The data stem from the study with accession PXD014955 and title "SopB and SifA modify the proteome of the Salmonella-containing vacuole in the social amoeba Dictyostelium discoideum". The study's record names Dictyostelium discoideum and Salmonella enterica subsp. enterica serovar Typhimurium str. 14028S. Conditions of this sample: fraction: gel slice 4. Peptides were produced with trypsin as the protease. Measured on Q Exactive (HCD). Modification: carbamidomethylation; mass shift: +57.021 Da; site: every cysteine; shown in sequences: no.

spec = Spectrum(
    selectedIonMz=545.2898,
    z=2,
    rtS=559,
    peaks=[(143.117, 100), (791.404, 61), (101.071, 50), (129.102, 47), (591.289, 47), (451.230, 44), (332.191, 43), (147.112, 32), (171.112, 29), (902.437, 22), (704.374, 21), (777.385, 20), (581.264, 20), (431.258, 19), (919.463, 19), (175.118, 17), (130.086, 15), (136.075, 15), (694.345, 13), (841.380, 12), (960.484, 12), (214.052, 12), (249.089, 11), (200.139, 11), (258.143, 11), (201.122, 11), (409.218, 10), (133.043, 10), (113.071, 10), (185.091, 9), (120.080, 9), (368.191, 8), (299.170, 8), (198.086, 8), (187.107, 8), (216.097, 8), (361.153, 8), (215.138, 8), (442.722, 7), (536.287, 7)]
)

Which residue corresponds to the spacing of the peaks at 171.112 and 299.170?
The two peaks differ by 128.058; this matches glutamine (Q), residue mass 128.059.

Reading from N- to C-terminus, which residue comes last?
K = lysine.

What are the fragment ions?
m/z 101.07: imm Q
m/z 129.10: y_1-H2O
m/z 130.09: y_1-NH3
m/z 133.04: imm C(cam)
m/z 143.12: a_2
m/z 147.11: y_1
m/z 171.11: b_2
m/z 198.09: int QS-H2O
m/z 201.12: int SI
m/z 216.10: int QS
m/z 258.14: y_2-NH3
m/z 299.17: b_3
m/z 332.19: y_3
m/z 361.15: int SIC
m/z 368.19: b_4-H2O
m/z 431.26: y_4
m/z 451.23: y_8-H2O++
m/z 536.29: precursor-H2O++
m/z 591.29: y_5
m/z 704.37: y_6
m/z 791.40: y_7
m/z 902.44: y_8-NH3
m/z 919.46: y_8

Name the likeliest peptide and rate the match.
  GLQSICVGQK (99%)

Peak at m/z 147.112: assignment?
The peak at m/z 147.112 is y_1: the last residue (K), charge 1+.